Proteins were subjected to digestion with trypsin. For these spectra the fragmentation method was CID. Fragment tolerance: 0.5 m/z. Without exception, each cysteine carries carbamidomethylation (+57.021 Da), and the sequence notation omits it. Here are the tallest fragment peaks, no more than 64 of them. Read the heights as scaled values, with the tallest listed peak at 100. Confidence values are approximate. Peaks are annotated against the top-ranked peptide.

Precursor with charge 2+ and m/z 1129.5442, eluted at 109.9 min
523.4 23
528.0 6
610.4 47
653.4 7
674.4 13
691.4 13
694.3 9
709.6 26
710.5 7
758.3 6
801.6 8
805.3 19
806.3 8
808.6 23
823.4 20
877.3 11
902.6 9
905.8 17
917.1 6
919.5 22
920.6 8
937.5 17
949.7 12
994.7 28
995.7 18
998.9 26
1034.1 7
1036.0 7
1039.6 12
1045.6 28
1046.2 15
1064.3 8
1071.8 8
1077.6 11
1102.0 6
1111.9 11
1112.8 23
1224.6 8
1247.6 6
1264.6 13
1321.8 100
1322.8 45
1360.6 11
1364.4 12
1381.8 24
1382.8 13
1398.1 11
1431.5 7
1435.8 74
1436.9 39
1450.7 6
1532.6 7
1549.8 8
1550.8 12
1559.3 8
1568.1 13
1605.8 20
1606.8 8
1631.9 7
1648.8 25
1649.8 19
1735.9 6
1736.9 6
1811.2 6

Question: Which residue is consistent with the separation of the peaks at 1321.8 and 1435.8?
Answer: Observed difference: 114.0. Matching residue: asparagine (N). Residue mass: 114.0.

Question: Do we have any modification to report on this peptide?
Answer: Yes, the peptide bears a heavy SILAC label on R22.

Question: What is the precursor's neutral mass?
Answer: Neutral mass = 2 × (m/z − 1.00728) = 2257.074 Da.

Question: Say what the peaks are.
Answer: {"y5": 523.4, "y6 +S": 610.4, "y7 +V": 709.6, "y8 +V": 808.6, "y10 +GE": 994.7, "y12 +TE": 1224.6, "y13 +P": 1321.8, "y14 +N": 1435.8, "y16 +GI": 1605.8, "y17++ +F": 877.3, "y18++ +G": 905.8, "y20++ +GE": 998.9, "y21++ +M": 1064.3, "b6": 653.4, "b8 +GI": 823.4, "b9 +N": 937.5, "b12 +PTE": 1264.6, "b14 +GE": 1450.7, "b15 +V": 1549.8, "b16 +V": 1648.8, "b17 +S": 1735.9, "y7-H2O": 691.4, "b8-H2O": 805.3, "b9-H2O": 919.5, "b12-NH3": 1247.6, "b15-NH3": 1532.6, "b16-NH3": 1631.9, "y7 M+1": 710.5, "b8-H2O M+1": 806.3, "y10 M+1": 995.7, "y13 M+1": 1322.8, "y14 M+1": 1436.9, "y16 M+1": 1606.8, "b16 M+1": 1649.8, "b17 M+1": 1736.9}

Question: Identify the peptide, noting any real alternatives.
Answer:
* MMGEGFGINPTEGEVVSPIAGR[+10.0083] [99%]

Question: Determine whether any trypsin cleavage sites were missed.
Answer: None.

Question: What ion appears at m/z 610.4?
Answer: The ion observed at m/z 610.4 is y6. It represents the last 6 residues (SPIAGR), charge 1+.

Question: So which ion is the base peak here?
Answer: The signal at m/z 1321.8 corresponds to y13, namely the last 13 residues (PTEGEVVSPIAGR), charge 1+.

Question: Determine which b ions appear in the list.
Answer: b6, b8, b9, b12, b14, b15, b16 and b17.